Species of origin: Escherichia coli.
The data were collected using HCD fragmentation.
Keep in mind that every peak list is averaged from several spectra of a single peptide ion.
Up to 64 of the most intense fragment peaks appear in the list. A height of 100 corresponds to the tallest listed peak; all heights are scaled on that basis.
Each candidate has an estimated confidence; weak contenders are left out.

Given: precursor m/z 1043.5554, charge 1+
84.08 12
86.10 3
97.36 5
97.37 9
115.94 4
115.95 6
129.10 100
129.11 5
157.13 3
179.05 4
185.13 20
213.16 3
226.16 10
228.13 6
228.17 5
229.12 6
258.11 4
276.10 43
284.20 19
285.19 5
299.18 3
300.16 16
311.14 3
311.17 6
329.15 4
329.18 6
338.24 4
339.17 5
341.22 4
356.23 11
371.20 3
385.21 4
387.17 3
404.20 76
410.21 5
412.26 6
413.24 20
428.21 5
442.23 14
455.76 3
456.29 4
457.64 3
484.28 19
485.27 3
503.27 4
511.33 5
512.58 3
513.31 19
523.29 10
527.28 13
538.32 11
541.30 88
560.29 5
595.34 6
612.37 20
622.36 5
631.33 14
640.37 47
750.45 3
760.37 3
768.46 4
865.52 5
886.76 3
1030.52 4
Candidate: ALVEAGVKPC(+57.02)
Posterior probability: 99%
Not ruled out: none close
Chemical formula: C45H78N12O14S
Bonds covered: 8 of 9
Protein: Aminomethyltransferase (gcvT, P27248)
Protein positions: 210-219
Residues the ladder does not order: A1-L2
Interpreted peaks:
179.05  y1
276.10  y2
404.20  y3
503.27  y4
560.29  y5
631.33  y6
760.37  y7
185.13  b2
284.20  b3
413.24  b4
484.28  b5
541.30  b6
640.37  b7
768.46  b8
865.52  b9
523.29  b6-H2O
622.36  b7-H2O
750.45  b8-H2O
157.13  a2
456.29  a5
513.31  a6
612.37  a7
213.16  internal-LV
226.16  internal-KP
228.13  internal-AGV
228.17  internal-VK
229.12  internal-VE
258.11  internal-EAG
285.19  internal-GVK
300.16  internal-VEA
356.23  internal-AGVK
84.08  imm K-NH3
86.10  imm L/I
485.27  b5+i